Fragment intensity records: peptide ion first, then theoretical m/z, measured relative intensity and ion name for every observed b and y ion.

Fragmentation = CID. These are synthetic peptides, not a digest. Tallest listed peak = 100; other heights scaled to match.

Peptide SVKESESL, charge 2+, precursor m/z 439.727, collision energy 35
#1 mz[132.102] = 7.0 y1
#2 mz[187.108] = 28.0 b2
#3 mz[219.134] = 27.0 y2
#4 mz[315.203] = 4.0 b3
#5 mz[348.177] = 4.0 y3
#6 mz[374.180] = 14.0 b7(2+)
#7 mz[396.211] = 1.0 y7(2+)
#8 mz[444.245] = 1.0 b4
#9 mz[531.277] = 6.0 b5
#10 mz[564.251] = 9.0 y5
#11 mz[660.320] = 36.0 b6
#12 mz[692.346] = 100.0 y6
#13 mz[747.352] = 38.0 b7

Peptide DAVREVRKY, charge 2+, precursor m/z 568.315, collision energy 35
#1 mz[187.071] = 1.0 b2
#2 mz[286.140] = 1.0 b3
#3 mz[310.176] = 3.0 y2
#4 mz[413.730] = 11.0 b7(2+)
#5 mz[425.748] = 1.0 y6(2+)
#6 mz[442.241] = 5.0 b4
#7 mz[466.277] = 2.0 y3
#8 mz[475.283] = 3.0 y7(2+)
#9 mz[477.778] = 96.0 b8(2+)
#10 mz[510.801] = 100.0 y8(2+)
#11 mz[571.283] = 3.0 b5
#12 mz[670.352] = 3.0 b6
#13 mz[694.388] = 5.0 y5
#14 mz[826.453] = 2.0 b7

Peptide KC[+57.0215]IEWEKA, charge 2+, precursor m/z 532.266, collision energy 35
#1 mz[218.150] = 22.0 y2
#2 mz[289.133] = 9.0 b2
#3 mz[347.193] = 7.0 y3
#4 mz[359.173] = 1.0 b5(2+)
#5 mz[402.217] = 9.0 b3
#6 mz[423.694] = 1.0 b6(2+)
#7 mz[468.218] = 7.0 y7(2+)
#8 mz[487.742] = 6.0 b7(2+)
#9 mz[662.314] = 17.0 y5
#10 mz[717.339] = 21.0 b5
#11 mz[775.398] = 27.0 y6
#12 mz[846.381] = 100.0 b6
#13 mz[935.429] = 86.0 y7
#14 mz[974.476] = 5.0 b7